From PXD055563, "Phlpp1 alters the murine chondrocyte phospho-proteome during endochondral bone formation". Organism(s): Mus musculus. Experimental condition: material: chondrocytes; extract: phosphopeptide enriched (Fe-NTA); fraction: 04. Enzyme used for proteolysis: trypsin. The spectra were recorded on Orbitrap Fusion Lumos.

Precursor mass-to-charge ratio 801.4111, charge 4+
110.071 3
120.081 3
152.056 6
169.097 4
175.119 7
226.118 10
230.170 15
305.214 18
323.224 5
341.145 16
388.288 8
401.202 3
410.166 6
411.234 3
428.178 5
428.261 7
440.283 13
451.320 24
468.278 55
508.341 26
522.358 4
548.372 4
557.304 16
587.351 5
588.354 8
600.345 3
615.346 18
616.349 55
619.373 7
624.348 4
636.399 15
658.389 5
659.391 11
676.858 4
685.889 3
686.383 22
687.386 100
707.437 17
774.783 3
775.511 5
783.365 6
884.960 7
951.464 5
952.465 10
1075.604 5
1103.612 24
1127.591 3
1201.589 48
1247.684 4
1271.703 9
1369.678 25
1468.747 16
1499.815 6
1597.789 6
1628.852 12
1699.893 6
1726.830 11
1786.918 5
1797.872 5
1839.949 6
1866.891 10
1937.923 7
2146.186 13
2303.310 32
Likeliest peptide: [TMTpro]-RISSSSAQPC[Trioxidation]VEEASAPQDSLAQGK[TMTpro]
Confidence in the match: 35%
Observed mass: 3201.615 Da
Assigned peaks: 305.214 = cleaved tag; 341.145 = internal PQD; 428.178 = internal PQDS; 451.320 = y1; 508.341 = y2; 615.346 = y9-H2O²⁺; 619.373 = y3-NH3; 624.348 = y9²⁺; 636.399 = y3; 707.437 = y4; 1103.612 = b8-H2O; 1247.684 = y9; 1369.678 = b10; 1468.747 = b11; 1597.789 = b12; 1726.830 = b13; 1797.872 = b14; 1866.891 = b15-H2O; 1937.923 = b16-H2O